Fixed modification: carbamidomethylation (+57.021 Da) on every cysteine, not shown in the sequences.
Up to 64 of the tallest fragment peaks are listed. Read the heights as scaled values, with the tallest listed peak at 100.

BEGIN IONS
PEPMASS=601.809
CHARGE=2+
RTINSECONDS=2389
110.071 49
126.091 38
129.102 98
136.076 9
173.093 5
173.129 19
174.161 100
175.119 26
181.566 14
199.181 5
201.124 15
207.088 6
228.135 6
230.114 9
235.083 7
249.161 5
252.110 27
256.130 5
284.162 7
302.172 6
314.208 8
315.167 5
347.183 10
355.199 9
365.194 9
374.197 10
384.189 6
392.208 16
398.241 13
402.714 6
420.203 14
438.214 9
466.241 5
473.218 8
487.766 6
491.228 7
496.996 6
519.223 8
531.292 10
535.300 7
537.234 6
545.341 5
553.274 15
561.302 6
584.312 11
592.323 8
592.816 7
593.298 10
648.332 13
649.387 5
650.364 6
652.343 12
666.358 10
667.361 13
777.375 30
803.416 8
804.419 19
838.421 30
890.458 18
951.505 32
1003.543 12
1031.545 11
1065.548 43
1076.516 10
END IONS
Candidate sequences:
* HNIWYNSLR (prob. 0.99)
Share of listed intensity explained: 28% | Backbone bonds with an ion: 5 of 8 | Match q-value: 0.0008 | Protein: Nuclear migration protein NUM1 (NUM1, Q00402) | Order taken from the database: Y5-L8
Explained peaks: y1 175.119 | y5 652.343 | y6 838.421 | y7 951.505 | y8 1065.548 | b2 252.110 | b3 365.194 | b2-NH3 235.083 | b3-H2O 347.183 | precursor-NH3 2+ 593.298 | int. NSL 315.167 | H immonium 110.071 | Y immonium 136.076

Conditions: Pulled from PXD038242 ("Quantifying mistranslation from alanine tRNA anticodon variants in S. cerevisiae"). Derived from Saccharomyces cerevisiae. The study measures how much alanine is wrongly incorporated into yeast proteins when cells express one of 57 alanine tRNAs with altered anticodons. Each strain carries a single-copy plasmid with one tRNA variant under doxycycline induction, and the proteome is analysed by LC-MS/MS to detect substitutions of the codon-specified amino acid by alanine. Sample conditions: material: cells; medium: medium lacking leucine and uracil. Digestion of the proteins employed trypsin. The fragmentation method was HCD, and the measurements were made on Orbitrap Eclipse.